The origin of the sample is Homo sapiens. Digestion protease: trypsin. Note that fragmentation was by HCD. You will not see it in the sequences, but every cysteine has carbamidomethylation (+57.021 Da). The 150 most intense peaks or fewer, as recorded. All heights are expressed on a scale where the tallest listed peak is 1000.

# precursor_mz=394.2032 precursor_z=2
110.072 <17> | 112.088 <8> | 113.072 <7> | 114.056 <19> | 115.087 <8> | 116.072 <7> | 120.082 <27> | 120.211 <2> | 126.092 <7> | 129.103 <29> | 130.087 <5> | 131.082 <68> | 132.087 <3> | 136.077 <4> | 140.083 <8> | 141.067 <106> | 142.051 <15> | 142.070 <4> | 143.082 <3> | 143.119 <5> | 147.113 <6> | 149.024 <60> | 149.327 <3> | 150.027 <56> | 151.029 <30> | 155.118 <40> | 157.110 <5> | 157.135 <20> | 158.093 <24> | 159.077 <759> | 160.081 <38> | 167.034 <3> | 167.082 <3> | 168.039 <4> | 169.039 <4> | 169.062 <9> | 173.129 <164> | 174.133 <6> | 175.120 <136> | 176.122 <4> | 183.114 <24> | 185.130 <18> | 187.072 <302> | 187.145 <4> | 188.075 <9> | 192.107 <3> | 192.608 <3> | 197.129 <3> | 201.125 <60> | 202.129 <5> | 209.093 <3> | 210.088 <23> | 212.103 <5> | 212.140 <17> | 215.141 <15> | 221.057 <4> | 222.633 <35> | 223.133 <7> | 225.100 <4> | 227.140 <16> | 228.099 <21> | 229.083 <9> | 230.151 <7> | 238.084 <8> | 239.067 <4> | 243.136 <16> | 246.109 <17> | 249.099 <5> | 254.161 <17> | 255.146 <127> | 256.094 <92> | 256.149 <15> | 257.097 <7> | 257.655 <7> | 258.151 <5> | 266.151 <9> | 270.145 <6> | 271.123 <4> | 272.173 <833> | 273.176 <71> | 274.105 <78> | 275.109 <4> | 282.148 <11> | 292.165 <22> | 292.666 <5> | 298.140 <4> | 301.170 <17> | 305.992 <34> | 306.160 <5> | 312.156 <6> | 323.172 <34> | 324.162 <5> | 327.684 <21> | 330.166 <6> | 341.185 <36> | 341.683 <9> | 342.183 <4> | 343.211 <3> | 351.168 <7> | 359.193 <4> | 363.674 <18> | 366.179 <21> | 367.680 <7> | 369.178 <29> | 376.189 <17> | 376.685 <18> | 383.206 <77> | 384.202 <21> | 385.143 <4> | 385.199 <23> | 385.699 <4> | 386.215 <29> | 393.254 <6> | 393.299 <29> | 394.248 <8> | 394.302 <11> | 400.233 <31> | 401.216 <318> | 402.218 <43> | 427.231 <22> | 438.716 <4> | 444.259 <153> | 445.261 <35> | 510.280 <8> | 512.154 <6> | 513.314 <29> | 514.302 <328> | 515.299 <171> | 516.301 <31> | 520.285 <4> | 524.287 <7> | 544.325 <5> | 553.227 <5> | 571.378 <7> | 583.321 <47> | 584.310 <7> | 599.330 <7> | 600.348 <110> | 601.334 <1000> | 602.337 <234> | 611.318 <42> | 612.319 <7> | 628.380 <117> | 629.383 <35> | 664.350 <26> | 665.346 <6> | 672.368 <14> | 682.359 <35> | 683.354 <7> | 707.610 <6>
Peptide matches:
  DASLQ[Deamidated]PR - almost certain
Modified residues: deamidation on Q5
Calculated mass: 786.3872 Da
Precursor error: +5.9 ppm
Share of listed intensity explained: 71%
Protein match: E3 ubiquitin-protein ligase RNF114 (RNF114, Q9Y508)
Location: 127-133
Protein's organism: Homo sapiens
Marked peaks:
175.120  y1
272.173  y2
401.216  y3
514.302  y4
257.655  y4 2+
601.334  y5
301.170  y5 2+
672.368  y6
187.072  b2
274.105  b3
157.110  y1-H2O
158.093  y1-NH3
254.161  y2-H2O
255.146  y2-NH3
383.206  y3-H2O
583.321  y5-H2O
584.310  y5-NH3
292.165  y5-H2O 2+
327.684  y6-H2O 2+
169.062  b2-H2O
256.094  b3-H2O
369.178  b4-H2O
159.077  a2
246.109  a3
385.199  p-H2O 2+
173.129  SL-CO internal
183.114  SL-H2O internal
201.125  SL internal
215.141  LQ[Deamidated]-CO internal
243.136  LQ[Deamidated] internal
312.156  SLQ[Deamidated]-H2O internal
330.166  SLQ[Deamidated] internal
112.088  imm. R-NH3
160.081  a2 13C
174.133  SL-CO internal 13C
176.122  y1 13C
188.075  b2 13C
202.129  SL internal 13C
256.149  y2-NH3 13C
257.097  b3-H2O 13C
273.176  y2 13C
275.109  b3 13C
292.666  y5-H2O 2+ 13C
385.699  p-H2O 2+ 13C
402.218  y3 13C
602.337  y5 13C